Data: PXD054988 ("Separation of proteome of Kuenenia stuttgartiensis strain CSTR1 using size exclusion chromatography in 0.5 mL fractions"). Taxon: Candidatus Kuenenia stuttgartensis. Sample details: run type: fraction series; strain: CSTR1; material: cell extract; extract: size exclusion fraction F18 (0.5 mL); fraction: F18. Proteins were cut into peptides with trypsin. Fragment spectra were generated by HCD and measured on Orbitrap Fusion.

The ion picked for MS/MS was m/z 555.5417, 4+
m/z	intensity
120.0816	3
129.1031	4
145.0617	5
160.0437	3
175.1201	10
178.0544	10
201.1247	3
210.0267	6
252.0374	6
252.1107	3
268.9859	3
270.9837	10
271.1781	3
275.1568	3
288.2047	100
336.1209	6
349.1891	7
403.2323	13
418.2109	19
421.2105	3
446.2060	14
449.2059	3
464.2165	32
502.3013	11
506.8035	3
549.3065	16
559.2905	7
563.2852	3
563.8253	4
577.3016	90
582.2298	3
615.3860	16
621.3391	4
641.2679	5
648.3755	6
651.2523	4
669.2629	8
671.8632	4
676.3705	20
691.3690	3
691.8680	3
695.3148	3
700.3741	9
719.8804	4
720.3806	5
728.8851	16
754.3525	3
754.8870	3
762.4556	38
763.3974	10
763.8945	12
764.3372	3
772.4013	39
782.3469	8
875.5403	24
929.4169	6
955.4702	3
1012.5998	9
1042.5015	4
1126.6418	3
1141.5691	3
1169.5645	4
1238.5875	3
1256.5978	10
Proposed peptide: KGYDIVSGGTDNHLFLVDLR
Estimated probability: 0.99
Modified residues: none
Formula: C99H155N27O31
Mass error: -0.2 ppm
Cleavages seen: 17 of 19
Protein match: Serine hydroxymethyltransferase (glyA, A0A2C9CE24)
Position in protein: 299-318
Measured neutral mass: 2218.138 Da
Fragment matches:
120.0816	3	imm F
129.1031	4	?
145.0617	5	int(SG)
160.0437	3	?
175.1201	10	y1
178.0544	10	?
201.1247	3	?
210.0267	6	?
252.0374	6	?
252.1107	3	int(NH)
268.9859	3	?
270.9837	10	?
271.1781	3	y2-NH3
275.1568	3	?
288.2047	100	y2
336.1209	6	int(GYD)
349.1891	7	b3
403.2323	13	y3
418.2109	19	?
421.2105	3	?
446.2060	14	b4-H2O
449.2059	3	int(GYDI)
464.2165	32	b4
502.3013	11	y4
506.8035	3	y8^2
549.3065	16	a5
559.2905	7	b5-H2O
563.2852	3	?
563.8253	4	y9^2
577.3016	90	b5
582.2298	3	?
615.3860	16	y5
621.3391	4	y10^2
641.2679	5	?
648.3755	6	a6
651.2523	4	?
669.2629	8	?
671.8632	4	y11^2
676.3705	20	b6
691.3690	3	y12-H2O^2
691.8680	3	y12-H2O^2 iso1
695.3148	3	?
700.3741	9	y12^2
719.8804	4	y13-H2O^2
720.3806	5	y13-H2O^2 iso1
728.8851	16	y13^2
754.3525	3	?
754.8870	3	?
762.4556	38	y6
763.3974	10	b7
763.8945	12	y14-NH3^2
764.3372	3	?
772.4013	39	y14^2
782.3469	8	?
875.5403	24	y7
929.4169	6	?
955.4702	3	?
1012.5998	9	y8
1042.5015	4	?
1126.6418	3	y9
1141.5691	3	?
1169.5645	4	?
1238.5875	3	?
1256.5978	10	?